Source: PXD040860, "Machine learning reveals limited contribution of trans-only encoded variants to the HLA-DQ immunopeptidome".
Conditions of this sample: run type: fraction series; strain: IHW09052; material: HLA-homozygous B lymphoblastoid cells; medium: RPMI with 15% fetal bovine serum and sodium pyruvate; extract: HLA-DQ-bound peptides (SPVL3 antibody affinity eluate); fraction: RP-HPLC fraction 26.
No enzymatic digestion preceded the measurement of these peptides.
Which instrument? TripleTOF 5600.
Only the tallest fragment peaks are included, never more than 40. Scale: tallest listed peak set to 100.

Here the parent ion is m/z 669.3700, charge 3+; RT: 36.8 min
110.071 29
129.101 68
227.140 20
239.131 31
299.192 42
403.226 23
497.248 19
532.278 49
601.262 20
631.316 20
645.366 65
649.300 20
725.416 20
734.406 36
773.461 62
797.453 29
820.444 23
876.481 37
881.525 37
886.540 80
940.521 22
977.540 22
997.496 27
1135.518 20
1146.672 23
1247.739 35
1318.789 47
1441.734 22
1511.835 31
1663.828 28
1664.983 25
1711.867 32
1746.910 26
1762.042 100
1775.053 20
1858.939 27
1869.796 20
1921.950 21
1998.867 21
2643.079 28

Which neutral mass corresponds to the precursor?
2005.088 Da, which is the difference m/z − 1.00728 multiplied by 3.

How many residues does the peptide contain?
Peptide length = 17 residues.

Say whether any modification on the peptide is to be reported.
No, nothing to report.

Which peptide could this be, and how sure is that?
DEPAFKATFIIKIIRDE
Reliability: very strong, 99%
Lower-ranked matches: none close

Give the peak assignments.
532.28: y4
645.37: y5
773.46: y6
886.54: y7
1247.74: y10
1318.79: y11
1664.98: y14
1762.04: y15
881.53: y15^2

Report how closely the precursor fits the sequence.
Theoretical m/z 669.3701; mass error -0.1 ppm.

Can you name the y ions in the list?
y4, y5, y6, y7, y10, y11, y14 and y15.

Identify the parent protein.
Leucyl-cystinyl aminopeptidase (LNPEP, Q9UIQ6), residues 307 to 323.